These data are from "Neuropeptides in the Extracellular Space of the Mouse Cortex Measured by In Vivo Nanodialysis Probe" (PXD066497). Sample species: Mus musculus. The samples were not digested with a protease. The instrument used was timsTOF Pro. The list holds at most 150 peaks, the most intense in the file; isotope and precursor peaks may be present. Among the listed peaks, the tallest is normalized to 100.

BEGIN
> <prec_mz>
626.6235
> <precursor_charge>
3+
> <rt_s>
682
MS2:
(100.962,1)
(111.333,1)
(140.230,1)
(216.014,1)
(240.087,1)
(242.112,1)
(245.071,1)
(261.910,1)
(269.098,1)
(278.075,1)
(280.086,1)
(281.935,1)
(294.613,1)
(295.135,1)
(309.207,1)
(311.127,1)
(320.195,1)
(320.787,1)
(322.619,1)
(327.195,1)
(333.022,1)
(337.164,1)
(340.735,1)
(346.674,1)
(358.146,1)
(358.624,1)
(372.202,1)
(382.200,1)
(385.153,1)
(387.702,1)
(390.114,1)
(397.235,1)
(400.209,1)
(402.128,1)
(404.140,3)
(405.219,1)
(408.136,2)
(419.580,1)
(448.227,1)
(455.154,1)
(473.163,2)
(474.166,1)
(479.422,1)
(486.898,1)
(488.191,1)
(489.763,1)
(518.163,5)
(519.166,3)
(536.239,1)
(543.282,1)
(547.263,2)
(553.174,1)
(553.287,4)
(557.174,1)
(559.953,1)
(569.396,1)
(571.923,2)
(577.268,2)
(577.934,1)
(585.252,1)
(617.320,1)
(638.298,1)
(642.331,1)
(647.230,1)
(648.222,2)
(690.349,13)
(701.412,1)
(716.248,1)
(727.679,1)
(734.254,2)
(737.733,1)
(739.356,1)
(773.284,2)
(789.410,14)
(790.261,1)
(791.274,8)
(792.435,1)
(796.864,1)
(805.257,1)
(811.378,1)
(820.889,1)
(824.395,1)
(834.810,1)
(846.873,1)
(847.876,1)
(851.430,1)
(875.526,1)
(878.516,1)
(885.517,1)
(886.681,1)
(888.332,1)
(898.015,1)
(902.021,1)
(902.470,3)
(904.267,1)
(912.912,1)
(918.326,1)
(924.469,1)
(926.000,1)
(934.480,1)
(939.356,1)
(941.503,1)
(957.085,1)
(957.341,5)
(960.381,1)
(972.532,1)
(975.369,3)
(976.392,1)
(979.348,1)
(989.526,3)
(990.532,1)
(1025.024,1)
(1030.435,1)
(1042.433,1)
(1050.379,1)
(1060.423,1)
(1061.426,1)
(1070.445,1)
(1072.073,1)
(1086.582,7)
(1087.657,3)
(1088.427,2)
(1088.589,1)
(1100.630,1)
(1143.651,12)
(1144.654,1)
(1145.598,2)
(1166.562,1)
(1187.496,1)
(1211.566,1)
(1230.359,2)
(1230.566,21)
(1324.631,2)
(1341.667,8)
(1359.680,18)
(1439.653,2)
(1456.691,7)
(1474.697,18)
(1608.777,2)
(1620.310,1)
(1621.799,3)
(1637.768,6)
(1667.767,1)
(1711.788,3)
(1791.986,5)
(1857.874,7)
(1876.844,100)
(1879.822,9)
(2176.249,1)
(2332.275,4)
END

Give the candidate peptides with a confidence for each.
(pyro)-QEYDESGPSIVHRKCF
Match confidence: firm, 99%

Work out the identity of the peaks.
m/z 242.112: int SGP
m/z 269.098: y2
m/z 337.164: y5-NH3 2+
m/z 404.140: b3
m/z 408.136: int EYD
m/z 553.287: y4
m/z 648.222: b5
m/z 690.349: y5
m/z 789.410: y6
m/z 796.864: b14-NH3 2+
m/z 989.526: y8
m/z 990.532: y8 isotope
m/z 1086.582: y9
m/z 1341.667: y12-H2O
m/z 1359.680: y12
m/z 1456.691: y13-H2O
m/z 1474.697: y13
m/z 1637.768: y14

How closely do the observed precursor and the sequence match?
By calculation the m/z is 626.6211, which means an error of +3.9 ppm.

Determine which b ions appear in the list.
b3 and b5.

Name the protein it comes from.
Actin, cytoplasmic 2 (Actg1, P63260), residues 360 to 375 (not unique: other genes encoding it, 1).

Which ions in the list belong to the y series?
y2, y4, y5, y6, y8, y9, y12, y13 and y14.